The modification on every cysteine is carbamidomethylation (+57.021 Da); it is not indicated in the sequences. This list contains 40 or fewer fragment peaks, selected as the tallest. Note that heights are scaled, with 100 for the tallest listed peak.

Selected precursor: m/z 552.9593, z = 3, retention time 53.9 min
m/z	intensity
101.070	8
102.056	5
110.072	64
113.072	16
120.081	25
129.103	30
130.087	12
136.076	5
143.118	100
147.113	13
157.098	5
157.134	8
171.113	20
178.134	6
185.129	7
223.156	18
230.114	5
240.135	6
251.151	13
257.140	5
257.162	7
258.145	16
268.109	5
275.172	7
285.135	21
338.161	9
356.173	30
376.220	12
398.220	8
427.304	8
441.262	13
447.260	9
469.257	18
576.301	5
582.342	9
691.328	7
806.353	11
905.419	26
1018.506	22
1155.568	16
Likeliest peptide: GLLAFHIVDDEATQK (very high)
Calculated monoisotopic mass: 1655.8519 Da; Intensity explained: 87%; Bonds covered: 11 of 14; From protein: Protein translocase subunit SecD (secD, A0A0B7H0V4); Position in protein: 231-245; Order not shown by the fragments: G1-L2, L3-F5
Fragment ions:
101.070,imm Q
102.056,imm E
110.072,imm H
120.081,imm F
129.103,y1-H2O
130.087,y1-NH3
143.118,a2
147.113,y1
157.134,internal-LA-CO
171.113,b2
185.129,internal-LA
223.156,internal-HI-CO
230.114,internal-TQ
251.151,internal-HI
257.140,internal-FH-CO
257.162,y2-H2O
258.145,y2-NH3
275.172,y2
285.135,internal-FH
356.173,internal-AFH
376.220,y3
398.220,internal-FHI
447.260,y4
469.257,internal-LAFH
576.301,y5
691.328,y6
806.353,y7
905.419,y8
1018.506,y9
1155.568,y10

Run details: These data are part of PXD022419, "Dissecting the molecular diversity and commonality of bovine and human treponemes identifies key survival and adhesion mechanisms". The sample: material: cell pellet. Enzymatic digestion was performed using trypsin. Analysis was carried out on Q Exactive.